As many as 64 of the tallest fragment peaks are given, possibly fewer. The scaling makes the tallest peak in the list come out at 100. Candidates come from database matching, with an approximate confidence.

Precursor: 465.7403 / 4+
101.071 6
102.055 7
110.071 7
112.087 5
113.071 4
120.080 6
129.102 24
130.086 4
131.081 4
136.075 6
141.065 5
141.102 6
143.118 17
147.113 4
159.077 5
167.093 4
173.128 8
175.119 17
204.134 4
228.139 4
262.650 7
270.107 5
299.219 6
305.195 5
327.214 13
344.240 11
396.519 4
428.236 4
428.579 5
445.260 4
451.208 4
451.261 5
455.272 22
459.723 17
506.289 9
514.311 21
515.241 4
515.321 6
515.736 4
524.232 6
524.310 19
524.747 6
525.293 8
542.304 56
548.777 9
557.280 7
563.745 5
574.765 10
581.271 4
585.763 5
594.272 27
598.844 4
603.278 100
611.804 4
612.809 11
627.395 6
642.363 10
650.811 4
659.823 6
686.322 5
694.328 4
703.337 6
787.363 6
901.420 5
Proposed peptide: [+57.0215]-RLQSIGTENTEENRR
Posterior probability: 70%
Observed mass: 1858.932 Da
Fragment matches: 101.071 is imm Q | 102.055 is imm E | 112.087 is imm R-NH3 | 131.081 is int GT-CO | 141.065 is int GT-H2O | 159.077 is int GT | 175.119 is y1 | 228.139 is b3++ | 262.650 is b4-H2O++ | 299.219 is a2 | 327.214 is b2 | 428.236 is y3-NH3 | 445.260 is y3 | 451.208 is y7-NH3++ | 455.272 is b3 | 459.723 is y7++ | 514.311 is a4 | 515.241 is y8-H2O++ | 515.736 is y8-NH3++ | 542.304 is b4 | 557.280 is y4-NH3 | 574.765 is y9++ | 594.272 is y10-H2O++ | 603.278 is y10++ | 650.811 is y11-H2O++ | 659.823 is y11++ | 686.322 is y5-NH3 | 694.328 is y12-H2O++ | 787.363 is y6-NH3 | 901.420 is y7-NH3

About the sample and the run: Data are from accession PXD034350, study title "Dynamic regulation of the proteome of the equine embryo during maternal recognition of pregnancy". The origin of the sample is Equus caballus. Recorded for this sample: material: embryo (conceptus). The protease used was trypsin. Instrument used: Q Exactive HF. Fragmentation used: HCD.